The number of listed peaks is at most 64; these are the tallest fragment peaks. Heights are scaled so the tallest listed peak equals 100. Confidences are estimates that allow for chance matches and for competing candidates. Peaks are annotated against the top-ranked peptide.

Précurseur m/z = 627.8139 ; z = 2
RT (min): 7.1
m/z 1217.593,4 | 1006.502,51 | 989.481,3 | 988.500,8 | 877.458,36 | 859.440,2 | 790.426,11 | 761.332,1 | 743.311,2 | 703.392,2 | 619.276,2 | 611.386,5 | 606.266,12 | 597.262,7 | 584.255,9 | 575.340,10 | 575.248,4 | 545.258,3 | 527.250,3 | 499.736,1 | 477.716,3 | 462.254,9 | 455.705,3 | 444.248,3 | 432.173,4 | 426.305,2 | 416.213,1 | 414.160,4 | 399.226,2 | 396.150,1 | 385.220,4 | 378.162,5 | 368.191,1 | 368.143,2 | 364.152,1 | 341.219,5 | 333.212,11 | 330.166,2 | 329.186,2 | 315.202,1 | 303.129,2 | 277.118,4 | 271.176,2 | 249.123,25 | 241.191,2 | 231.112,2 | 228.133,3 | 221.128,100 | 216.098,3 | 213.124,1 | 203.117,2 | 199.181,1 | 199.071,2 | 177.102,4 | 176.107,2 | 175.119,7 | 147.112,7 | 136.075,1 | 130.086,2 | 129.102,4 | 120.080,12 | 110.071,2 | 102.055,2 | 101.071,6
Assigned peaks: 147.11 (y1); 333.21 (y3); 462.25 (y4); 575.34 (y5); 703.39 (y6); 790.43 (y7); 877.46 (y8); 1006.50 (y9); 249.12 (b2); 378.16 (b3); 129.10 (y1-H2O); 130.09 (y1-NH3); 315.20 (y3-H2O); 444.25 (y4-H2O); 859.44 (y8-H2O); 988.50 (y9-H2O); 989.48 (y9-NH3); 231.11 (b2-H2O); 221.13 (a2); 216.10 (internal-SQ); 277.12 (internal-FE); 303.13 (internal-SSQ); 330.17 (internal-IES); 416.21 (internal-SSQI); 432.17 (internal-ESSQ); 101.07 (imm. Q); 102.06 (imm. E); 120.08 (imm. F)
First choice: TFESSQIESVK
Certainty: 99%
Formula: C54H87N13O21
Calculated monoisotopic mass: 1253.6139 Da
Precursor mass error: -0.6 ppm
Explained intensity: 74%
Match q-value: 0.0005
Neutral mass: 1253.613 Da

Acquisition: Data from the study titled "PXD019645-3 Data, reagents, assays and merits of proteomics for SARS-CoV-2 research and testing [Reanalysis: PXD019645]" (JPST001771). Conditions of this sample: material: cells. The enzyme used for digestion was trypsin. Recorded on Orbitrap Fusion Lumos.